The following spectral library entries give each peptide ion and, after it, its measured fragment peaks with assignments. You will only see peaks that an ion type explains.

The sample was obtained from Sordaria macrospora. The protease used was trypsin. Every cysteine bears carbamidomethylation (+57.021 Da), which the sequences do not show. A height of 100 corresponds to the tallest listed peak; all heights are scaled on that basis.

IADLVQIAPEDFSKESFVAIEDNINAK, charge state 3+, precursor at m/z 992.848
mass = 228.133 height = 19.2 ann = int. VQ / mass = 300.154 height = 100.0 ann = b3 / mass = 332.192 height = 32.1 ann = y3 / mass = 341.218 height = 10.1 ann = int. LVQ / mass = 342.130 height = 14.1 ann = int. PED
mass = 385.245 height = 26.8 ann = a4 / mass = 399.224 height = 51.0 ann = int. ADLV / mass = 413.240 height = 31.7 ann = b4 / mass = 512.306 height = 15.3 ann = b5 / mass = 559.317 height = 24.1 ann = y5
mass = 640.366 height = 29.8 ann = b6 / mass = 674.344 height = 15.5 ann = y6 / mass = 753.446 height = 10.8 ann = b7 / mass = 803.382 height = 46.7 ann = y7 / mass = 916.465 height = 58.6 ann = y8
mass = 987.503 height = 90.7 ann = y9 / mass = 1233.638 height = 14.8 ann = y11 / mass = 1449.712 height = 17.8 ann = y13
Confidence: 0.99

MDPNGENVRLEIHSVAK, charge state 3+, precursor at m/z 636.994
mass = 147.113 height = 15.4 ann = y1 / mass = 212.103 height = 16.6 ann = int. PN / mass = 218.150 height = 15.3 ann = y2 / mass = 219.079 height = 19.3 ann = a2 / mass = 247.074 height = 24.8 ann = b2
mass = 404.249 height = 12.8 ann = y4 / mass = 554.968 height = 61.5 ann = y15(3+) / mass = 619.293 height = 14.5 ann = b11-H2O(2+) / mass = 654.388 height = 7.9 ann = y6 / mass = 726.401 height = 47.1 ann = y13(2+)
mass = 774.409 height = 6.1 ann = y14-H2O(2+) / mass = 774.907 height = 16.0 ann = y14-NH3(2+) / mass = 783.425 height = 72.3 ann = y7 / mass = 823.427 height = 9.2 ann = y15-NH3(2+) / mass = 831.950 height = 100.0 ann = y15(2+)
mass = 889.460 height = 16.6 ann = y16(2+)
Confidence: 0.99

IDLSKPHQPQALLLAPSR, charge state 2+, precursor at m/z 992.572
mass = 216.135 height = 11.8 ann = int. SK / mass = 229.118 height = 4.0 ann = b2 / mass = 235.119 height = 5.7 ann = int. PH / mass = 329.219 height = 2.2 ann = int. LSK / mass = 342.206 height = 4.4 ann = b3
mass = 359.204 height = 6.4 ann = y3 / mass = 363.178 height = 3.5 ann = int. PHQ / mass = 411.223 height = 4.2 ann = b4-H2O / mass = 429.235 height = 9.0 ann = b4 / mass = 543.329 height = 2.5 ann = y5
mass = 557.327 height = 3.0 ann = b5 / mass = 656.408 height = 2.2 ann = y6 / mass = 665.882 height = 1.6 ann = y12(2+) / mass = 714.410 height = 8.2 ann = y13(2+) / mass = 769.489 height = 2.0 ann = y7
mass = 778.457 height = 4.5 ann = y14(2+) / mass = 791.440 height = 2.6 ann = b7 / mass = 821.972 height = 2.8 ann = y15(2+) / mass = 840.530 height = 1.7 ann = y8 / mass = 878.515 height = 16.8 ann = y16(2+)
mass = 901.489 height = 2.5 ann = b8-H2O / mass = 902.478 height = 1.6 ann = b8-NH3 / mass = 919.500 height = 12.2 ann = b8 / mass = 983.570 height = 3.7 ann = p-H2O(2+) / mass = 984.053 height = 3.6 ann = p-NH3(2+)
mass = 1065.638 height = 56.9 ann = y10 / mass = 1176.671 height = 2.5 ann = y11-NH3 / mass = 1193.708 height = 14.1 ann = y11 / mass = 1330.761 height = 7.1 ann = y12 / mass = 1410.788 height = 1.9 ann = y13-NH3
mass = 1427.810 height = 100.0 ann = y13 / mass = 1441.816 height = 1.6 ann = b13 / mass = 1554.906 height = 6.0 ann = b14 / mass = 1625.932 height = 6.1 ann = b15
Confidence: 0.99